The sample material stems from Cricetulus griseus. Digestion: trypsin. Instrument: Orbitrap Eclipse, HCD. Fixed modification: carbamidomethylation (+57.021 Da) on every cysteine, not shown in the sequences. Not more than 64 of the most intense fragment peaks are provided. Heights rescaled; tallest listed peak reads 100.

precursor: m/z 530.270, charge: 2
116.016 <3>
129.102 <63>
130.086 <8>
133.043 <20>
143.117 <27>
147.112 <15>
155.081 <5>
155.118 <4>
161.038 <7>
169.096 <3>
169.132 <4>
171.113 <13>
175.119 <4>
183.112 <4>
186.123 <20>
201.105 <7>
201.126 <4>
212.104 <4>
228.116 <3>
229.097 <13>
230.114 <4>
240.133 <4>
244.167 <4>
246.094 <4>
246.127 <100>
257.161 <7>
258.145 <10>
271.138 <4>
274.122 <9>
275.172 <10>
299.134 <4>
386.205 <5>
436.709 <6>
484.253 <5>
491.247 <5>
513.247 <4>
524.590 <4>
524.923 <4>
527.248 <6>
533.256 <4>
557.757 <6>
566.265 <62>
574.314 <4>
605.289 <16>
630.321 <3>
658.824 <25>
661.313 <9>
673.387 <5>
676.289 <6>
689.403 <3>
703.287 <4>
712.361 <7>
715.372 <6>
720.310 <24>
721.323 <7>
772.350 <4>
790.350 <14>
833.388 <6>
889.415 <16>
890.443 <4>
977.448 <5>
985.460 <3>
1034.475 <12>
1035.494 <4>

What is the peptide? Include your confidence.
GIVEQEEQK
Confidence: 0.99

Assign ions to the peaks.
129.102 -> y1-H2O; 130.086 -> y1-NH3; 143.117 -> a2; 147.112 -> y1; 171.113 -> b2; 257.161 -> y2-H2O; 258.145 -> y2-NH3; 275.172 -> y2; 386.205 -> y3-H2O; 436.709 -> y7-NH3(2+); 533.256 -> y4; 661.313 -> y5; 772.350 -> y6-H2O; 790.350 -> y6; 889.415 -> y7
Apparently also in the isolation window: CIGKPGGSLDNSEQK, charge 3, m/z 530.59; its peaks: 274.122 -> b2; 491.247 -> y4; 605.289 -> y5; 720.310 -> y6; 977.448 -> y9; 1034.475 -> y10